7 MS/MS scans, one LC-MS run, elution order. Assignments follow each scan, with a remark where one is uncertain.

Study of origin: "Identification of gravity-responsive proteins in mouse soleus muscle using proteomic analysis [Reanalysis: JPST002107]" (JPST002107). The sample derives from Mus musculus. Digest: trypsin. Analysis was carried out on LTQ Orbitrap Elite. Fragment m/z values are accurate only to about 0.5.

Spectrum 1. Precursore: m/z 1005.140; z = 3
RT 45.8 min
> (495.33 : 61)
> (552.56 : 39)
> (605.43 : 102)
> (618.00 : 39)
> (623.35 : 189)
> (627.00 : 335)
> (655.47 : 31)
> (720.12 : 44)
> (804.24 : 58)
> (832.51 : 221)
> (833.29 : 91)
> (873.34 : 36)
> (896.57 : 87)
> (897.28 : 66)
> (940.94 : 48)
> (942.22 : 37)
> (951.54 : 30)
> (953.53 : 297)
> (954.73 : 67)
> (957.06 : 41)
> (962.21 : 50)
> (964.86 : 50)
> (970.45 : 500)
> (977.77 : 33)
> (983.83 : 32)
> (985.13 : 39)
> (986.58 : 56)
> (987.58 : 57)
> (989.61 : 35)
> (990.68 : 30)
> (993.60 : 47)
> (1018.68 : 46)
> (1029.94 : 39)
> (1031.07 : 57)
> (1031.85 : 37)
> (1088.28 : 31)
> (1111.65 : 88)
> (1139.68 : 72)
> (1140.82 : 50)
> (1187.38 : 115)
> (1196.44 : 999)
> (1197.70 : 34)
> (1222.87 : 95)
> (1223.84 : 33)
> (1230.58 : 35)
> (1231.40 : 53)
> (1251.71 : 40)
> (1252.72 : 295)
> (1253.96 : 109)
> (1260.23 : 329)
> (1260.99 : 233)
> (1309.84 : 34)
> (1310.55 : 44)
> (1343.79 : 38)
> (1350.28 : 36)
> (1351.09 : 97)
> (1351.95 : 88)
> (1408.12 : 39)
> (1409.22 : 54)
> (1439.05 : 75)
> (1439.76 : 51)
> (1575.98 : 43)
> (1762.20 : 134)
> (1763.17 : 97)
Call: GPP[Oxidation]GAVGAP[Oxidation]GPQGFQGPAGEP[Oxidation]GEP[Oxidation]GQTGPAGPR (0.35); alternatively another sequence or form (0.65)
Precursor neutral mass: 3012.398 Da
Ions assigned: 655.47 [y_7], 953.53 [y_10], 1252.72 [y_13], 627.00 [y_13 2+], 720.12 [y_15 2+], 804.24 [y_17 2+], 832.51 [y_18 2+], 896.57 [y_19 2+], 1196.44 [y_25 2+], 1260.23 [y_27 2+], 1309.84 [y_28 2+], 495.33 [b_6], 552.56 [b_7], 623.35 [b_8], 1018.68 [b_12], 1575.98 [b_18], 1762.20 [b_20], 1031.07 [b_23 2+], 1187.38 [y_25-H2O 2+], 605.43 [b_8-H2O], 1222.87 [b_14 or y_26-H2O 2+], 1763.17 [b_20 M+1]

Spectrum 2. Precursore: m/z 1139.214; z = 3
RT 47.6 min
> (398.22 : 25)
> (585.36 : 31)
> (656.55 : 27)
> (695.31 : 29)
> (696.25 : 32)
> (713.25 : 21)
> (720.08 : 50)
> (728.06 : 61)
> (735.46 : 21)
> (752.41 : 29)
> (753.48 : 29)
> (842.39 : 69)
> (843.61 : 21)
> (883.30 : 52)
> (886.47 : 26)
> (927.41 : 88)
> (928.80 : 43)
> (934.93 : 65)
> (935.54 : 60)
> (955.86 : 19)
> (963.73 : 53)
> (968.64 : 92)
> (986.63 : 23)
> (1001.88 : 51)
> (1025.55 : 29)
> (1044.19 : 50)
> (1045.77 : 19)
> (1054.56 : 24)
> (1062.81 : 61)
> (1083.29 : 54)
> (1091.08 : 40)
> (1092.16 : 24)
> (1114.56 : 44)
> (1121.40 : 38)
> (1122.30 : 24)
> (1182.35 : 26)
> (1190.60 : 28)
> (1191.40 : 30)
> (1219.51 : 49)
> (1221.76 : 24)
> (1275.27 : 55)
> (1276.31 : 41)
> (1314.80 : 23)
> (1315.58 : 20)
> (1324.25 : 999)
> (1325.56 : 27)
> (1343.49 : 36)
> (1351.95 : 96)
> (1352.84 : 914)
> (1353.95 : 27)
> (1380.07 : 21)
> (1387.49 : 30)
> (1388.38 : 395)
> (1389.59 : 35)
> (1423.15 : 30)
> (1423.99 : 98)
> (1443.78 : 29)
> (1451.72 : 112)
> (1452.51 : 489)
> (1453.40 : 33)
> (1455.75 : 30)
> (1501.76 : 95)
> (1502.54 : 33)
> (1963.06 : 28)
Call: no peptide assigned
Precursor neutral mass: 3414.620 Da

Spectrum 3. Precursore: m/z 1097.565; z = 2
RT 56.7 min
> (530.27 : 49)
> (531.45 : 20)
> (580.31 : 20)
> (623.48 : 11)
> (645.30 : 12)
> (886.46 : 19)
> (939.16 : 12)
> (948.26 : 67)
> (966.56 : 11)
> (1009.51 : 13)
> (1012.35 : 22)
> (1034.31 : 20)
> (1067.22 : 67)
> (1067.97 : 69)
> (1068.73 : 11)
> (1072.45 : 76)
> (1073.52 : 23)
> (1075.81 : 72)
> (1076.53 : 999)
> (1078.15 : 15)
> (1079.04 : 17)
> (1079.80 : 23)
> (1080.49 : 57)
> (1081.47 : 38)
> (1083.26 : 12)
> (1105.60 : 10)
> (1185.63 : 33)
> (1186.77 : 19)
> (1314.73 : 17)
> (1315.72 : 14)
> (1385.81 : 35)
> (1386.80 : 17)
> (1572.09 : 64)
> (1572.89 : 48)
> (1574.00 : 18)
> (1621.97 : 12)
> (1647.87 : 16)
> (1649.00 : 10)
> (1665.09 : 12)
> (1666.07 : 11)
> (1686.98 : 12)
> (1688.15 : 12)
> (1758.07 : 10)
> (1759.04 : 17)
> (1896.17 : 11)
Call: K[Carbamyl]KHADSVAELGEQIDNLQR (0.50); alternatively [Carbamyl]-KKHADSVAELGEQIDNLQR (0.30); alternatively KK[Carbamyl]HADSVAELGEQIDNLQR (0.05)
The doubt is over which residue is modified.
Precursor neutral mass: 2193.115 Da
Ions assigned (top candidate): 530.27 [y_4], 645.30 [y_5], 886.46 [y_7], 1072.45 [y_9], 1185.63 [y_10], 1385.81 [y_12], 948.26 [y_17 2+], 1012.35 [y_18 2+], 1009.51 [b_9], 531.45 [y_4 M+1], 1073.52 [y_9 M+1], 1186.77 [y_10 M+1], 1386.80 [y_12 M+1]

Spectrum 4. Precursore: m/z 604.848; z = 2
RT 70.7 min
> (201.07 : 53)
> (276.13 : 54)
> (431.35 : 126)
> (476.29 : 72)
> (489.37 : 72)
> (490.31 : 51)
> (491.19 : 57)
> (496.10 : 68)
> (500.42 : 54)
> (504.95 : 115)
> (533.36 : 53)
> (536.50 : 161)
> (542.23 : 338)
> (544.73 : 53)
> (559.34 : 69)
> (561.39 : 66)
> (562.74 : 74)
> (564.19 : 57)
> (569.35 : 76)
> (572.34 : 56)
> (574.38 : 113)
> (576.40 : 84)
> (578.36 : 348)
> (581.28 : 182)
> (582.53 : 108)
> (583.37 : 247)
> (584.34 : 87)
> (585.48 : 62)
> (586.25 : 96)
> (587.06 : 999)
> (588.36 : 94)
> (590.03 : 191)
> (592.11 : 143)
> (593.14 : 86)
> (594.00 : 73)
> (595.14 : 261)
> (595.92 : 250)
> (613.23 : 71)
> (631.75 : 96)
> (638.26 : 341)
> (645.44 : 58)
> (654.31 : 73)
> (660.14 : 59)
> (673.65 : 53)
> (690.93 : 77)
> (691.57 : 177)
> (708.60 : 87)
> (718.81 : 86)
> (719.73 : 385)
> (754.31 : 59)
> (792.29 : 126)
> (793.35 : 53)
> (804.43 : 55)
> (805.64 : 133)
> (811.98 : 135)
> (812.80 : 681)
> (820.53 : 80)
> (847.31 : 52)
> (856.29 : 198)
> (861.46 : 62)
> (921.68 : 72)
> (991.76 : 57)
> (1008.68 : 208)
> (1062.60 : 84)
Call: SLSTELFK[Carbamyl]LK (0.45); alternatively SLSTELFK[Carbamyl]IK (0.45); alternatively another sequence or form (0.10)
I/L variants: identical fragment masses.
Precursor neutral mass: 1207.681 Da
Ions assigned (top candidate): 431.35 [y_3], 578.36 [y_4], 691.57 [y_5], 820.53 [y_6], 1008.68 [y_8], 504.95 [y_8 2+], 201.07 [b_2], 1062.60 [b_9], 500.42 [b_5-H2O]

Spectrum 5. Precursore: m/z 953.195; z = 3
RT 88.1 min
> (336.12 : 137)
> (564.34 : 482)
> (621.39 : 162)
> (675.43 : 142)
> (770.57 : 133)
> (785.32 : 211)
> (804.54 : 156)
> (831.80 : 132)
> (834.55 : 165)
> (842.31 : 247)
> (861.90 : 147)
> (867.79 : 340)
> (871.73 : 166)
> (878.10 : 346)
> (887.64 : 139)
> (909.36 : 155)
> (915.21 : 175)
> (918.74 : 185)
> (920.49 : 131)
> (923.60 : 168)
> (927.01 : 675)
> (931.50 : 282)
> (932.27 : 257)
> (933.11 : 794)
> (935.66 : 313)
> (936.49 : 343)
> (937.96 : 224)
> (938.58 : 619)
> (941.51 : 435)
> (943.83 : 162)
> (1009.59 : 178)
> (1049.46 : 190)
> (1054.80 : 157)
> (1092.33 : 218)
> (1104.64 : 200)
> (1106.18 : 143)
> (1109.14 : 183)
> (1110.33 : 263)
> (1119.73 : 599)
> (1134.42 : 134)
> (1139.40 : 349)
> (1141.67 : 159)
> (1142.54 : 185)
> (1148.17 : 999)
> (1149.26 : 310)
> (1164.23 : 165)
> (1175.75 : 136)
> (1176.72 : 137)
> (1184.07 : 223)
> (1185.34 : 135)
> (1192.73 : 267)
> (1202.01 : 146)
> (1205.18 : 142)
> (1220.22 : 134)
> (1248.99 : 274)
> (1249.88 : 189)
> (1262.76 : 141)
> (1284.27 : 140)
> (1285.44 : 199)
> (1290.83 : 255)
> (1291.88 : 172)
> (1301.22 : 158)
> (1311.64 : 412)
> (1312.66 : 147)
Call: VHVIDPPK[Carbamidomethyl]IILDGLDADNTVTVIAGSK (0.30); alternatively VHVIDPPKIILD[Carbamidomethyl]GLDADNTVTVIAGSK (0.20); alternatively VHVID[Carbamidomethyl]PPKIILDGLDADNTVTVIAGSK (0.10); alternatively VHVIDPPKIILDGLD[Carbamidomethyl]ADNTVTVIAGSK (0.05); alternatively another sequence or form (0.35)
The doubt is over which residue is modified.
Precursor neutral mass: 2856.563 Da
Ions assigned (top candidate): 675.43 [y_7], 1104.64 [y_11], 1175.75 [y_12], 1290.83 [y_13], 1205.18 [y_23 2+], 1311.64 [y_25 2+], 920.49 [y_26 3+], 336.12 [b_3], 564.34 [b_5], 842.31 [b_15 2+], 1092.33 [b_20 2+], 1142.54 [b_21 2+], 1248.99 [b_23 2+], 1284.27 [b_24 2+], 1291.88 [y_13 M+1]

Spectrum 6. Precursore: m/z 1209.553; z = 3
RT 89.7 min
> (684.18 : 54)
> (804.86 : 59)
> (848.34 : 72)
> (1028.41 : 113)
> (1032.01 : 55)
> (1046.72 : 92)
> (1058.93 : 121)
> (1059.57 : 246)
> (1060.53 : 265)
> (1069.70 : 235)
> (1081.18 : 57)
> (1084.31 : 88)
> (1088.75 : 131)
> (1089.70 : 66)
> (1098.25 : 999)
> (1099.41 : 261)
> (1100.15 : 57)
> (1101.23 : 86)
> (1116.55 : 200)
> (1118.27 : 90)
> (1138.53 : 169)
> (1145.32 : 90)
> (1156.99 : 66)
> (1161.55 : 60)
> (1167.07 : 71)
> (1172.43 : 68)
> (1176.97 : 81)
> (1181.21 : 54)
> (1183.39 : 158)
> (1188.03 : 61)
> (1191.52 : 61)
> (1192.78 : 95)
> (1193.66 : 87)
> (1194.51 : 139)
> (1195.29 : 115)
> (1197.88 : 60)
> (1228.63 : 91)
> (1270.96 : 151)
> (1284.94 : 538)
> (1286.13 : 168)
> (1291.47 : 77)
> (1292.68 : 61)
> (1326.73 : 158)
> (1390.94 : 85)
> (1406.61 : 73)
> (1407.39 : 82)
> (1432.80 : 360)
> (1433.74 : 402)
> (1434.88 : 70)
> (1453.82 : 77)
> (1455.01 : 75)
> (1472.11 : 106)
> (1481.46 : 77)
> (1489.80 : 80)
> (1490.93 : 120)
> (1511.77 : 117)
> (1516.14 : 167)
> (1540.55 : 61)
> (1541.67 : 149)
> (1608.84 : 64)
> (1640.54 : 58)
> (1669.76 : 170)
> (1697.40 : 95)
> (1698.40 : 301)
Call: SKDSEHYKAYE[Carbamidomethyl]DAAEEFHPYIPFFATFDSK (0.20); alternatively SKDSEHYKAYED[Carbamidomethyl]AAEEFHPYIPFFATFDSK (0.05); alternatively another sequence or form (0.75)
The doubt is over which residue is modified.
Precursor neutral mass: 3625.637 Da
Ions assigned (top candidate): 1059.57 [y_9], 1172.43 [y_10], 1432.80 [y_12], 1058.93 [y_18 2+], 1116.55 [y_19 2+], 1291.47 [y_21 2+], 1326.73 [y_22 2+], 1390.94 [y_23 2+], 1472.11 [y_24 2+], 684.18 [b_6], 1098.25 [b_18 2+], 1284.94 [b_21 2+], 1406.61 [b_23 2+], 1516.14 [b_25 2+], 1028.41 [b_9-H2O], 1191.52 [b_10-H2O], 1697.40 [b_28 2+ or y_28-H2O 2+], 1433.74 [y_12 M+1]

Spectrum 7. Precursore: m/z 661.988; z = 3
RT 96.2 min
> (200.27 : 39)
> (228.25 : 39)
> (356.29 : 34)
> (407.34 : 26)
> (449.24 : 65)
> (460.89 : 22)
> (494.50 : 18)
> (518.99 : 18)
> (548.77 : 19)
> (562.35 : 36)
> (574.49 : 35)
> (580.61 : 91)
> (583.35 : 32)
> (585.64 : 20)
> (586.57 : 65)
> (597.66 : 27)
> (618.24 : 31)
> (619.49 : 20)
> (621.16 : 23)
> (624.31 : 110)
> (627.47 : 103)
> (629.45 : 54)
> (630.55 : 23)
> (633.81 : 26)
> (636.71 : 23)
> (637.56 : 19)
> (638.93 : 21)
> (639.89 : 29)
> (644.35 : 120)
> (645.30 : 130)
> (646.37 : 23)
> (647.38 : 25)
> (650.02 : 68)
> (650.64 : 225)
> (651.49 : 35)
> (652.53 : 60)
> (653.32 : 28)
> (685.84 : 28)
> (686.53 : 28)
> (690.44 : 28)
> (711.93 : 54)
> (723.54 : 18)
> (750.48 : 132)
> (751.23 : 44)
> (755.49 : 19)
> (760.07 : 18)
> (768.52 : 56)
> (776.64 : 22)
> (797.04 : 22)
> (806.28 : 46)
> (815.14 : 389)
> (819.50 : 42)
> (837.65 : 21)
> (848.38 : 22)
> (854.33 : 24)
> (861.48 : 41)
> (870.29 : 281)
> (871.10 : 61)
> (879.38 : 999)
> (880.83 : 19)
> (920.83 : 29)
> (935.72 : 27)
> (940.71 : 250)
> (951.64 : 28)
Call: NLQEEISDLTEQLGSTGK + a sodium ion in place of a proton (+21.982 Da) (site open) (0.90)
Precursor neutral mass: 1982.942 Da
Ions assigned: 449.24 [y_5], 562.35 [y_6], 690.44 [y_7], 460.89 [y_9 2+], 750.48 [y_14 2+], 815.14 [y_15 2+], 879.38 [y_16 2+], 935.72 [y_17 2+], 228.25 [b_2], 356.29 [b_3], 200.27 [a_2], 870.29 [y_16-H2O 2+ or y_16-NH3 2+]